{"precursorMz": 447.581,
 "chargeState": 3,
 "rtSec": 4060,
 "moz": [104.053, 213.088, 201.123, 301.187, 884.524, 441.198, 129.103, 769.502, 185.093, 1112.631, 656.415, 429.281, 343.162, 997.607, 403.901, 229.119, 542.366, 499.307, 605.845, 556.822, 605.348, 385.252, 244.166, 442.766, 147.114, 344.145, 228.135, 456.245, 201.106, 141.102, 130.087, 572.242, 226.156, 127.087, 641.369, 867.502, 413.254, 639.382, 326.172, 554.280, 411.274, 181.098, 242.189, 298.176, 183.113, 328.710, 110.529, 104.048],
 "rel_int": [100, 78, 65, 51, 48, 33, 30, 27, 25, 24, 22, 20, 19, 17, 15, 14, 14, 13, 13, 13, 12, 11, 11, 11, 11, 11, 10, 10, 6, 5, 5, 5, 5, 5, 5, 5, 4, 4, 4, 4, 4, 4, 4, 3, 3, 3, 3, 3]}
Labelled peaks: 104.053 [imm(M)], 129.103 [y1-H2O], 130.087 [y1-NH3], 147.114 [y1], 185.093 [internal PD-CO], 201.106 [a2], 201.123 [internal DI-CO], 213.088 [internal PD], 226.156 [y2-H2O], 228.135 [internal LN], 229.119 [internal DI], 242.189 [internal LK], 244.166 [y2], 301.187 [y3], 326.172 [internal PDI], 328.710 [y6^2], 343.162 [internal DLN], 344.145 [internal DID], 385.252 [y7^2], 403.901 [y11^3], 411.274 [y4-H2O], 413.254 [internal NLKG], 429.281 [y4], 441.198 [internal PDID], 442.766 [y8^2], 456.245 [internal IDLN], 499.307 [y9^2], 542.366 [y5], 556.822 [y10^2], 572.242 [b5], 605.348 [y11^2], 605.845 [y11^2 iso1], 639.382 [y6-NH3], 656.415 [y6], 769.502 [y7], 867.502 [y8-NH3], 884.524 [y8], 997.607 [y9], 1112.631 [y10]
Proposed sequence: MPDIDLNLKGPK (prob. 50%); MPDLDLNLKGPK (prob. 50%)
Precursor neutral mass: 1339.721 Da

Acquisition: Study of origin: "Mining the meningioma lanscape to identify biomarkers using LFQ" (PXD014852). Sample species: Homo sapiens. Experimental condition: material: brain tumor tissue; clinical group: meningioma. Protease used: trypsin. The instrument was Q Exactive, and the fragmentation method was HCD.